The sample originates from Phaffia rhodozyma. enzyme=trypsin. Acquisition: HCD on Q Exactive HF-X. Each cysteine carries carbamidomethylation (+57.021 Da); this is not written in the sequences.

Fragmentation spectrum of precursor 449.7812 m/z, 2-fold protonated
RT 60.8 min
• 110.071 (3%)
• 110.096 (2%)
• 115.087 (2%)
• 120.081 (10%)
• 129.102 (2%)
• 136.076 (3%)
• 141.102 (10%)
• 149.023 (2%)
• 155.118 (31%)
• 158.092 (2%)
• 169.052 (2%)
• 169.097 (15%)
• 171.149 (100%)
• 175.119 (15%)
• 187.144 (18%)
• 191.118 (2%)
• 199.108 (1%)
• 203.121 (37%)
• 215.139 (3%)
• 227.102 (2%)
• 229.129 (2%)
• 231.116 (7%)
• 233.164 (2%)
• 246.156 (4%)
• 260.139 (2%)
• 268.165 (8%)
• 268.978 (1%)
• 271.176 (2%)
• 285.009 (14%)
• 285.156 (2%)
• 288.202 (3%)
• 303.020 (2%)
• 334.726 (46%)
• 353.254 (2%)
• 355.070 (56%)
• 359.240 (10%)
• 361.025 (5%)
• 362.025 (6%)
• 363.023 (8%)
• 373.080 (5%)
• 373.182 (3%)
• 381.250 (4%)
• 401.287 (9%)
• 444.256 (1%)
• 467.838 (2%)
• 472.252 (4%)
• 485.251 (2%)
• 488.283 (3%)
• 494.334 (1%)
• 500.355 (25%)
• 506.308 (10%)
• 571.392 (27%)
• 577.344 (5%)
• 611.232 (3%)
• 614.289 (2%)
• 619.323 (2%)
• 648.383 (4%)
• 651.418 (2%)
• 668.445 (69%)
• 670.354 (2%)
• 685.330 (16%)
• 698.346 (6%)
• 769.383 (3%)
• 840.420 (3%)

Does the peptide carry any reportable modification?
Modifications to report: none.

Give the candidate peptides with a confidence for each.
VMPAVIIR
Confidence in the match: 0.99

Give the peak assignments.
158.092 y1-NH3 | 175.119 y1 | 203.121 a2 | 231.116 b2 | 268.165 PAV internal | 271.176 y2-NH3 | 288.202 y2 | 334.726 y6^2+ | 381.250 PAVI internal | 401.287 y3 | 494.334 PAVII internal | 500.355 y4 | 571.392 y5 | 651.418 y6-NH3 | 668.445 y6
Another precursor seems to contribute: TDRVPEAAFLAR (3+), giving 246.156 y2 | 359.240 y3 | 373.182 b3 | 472.252 b4 | 506.308 y4 | 577.344 y5 | 648.383 y6 | 698.346 b6 | 769.383 b7 | 840.420 b8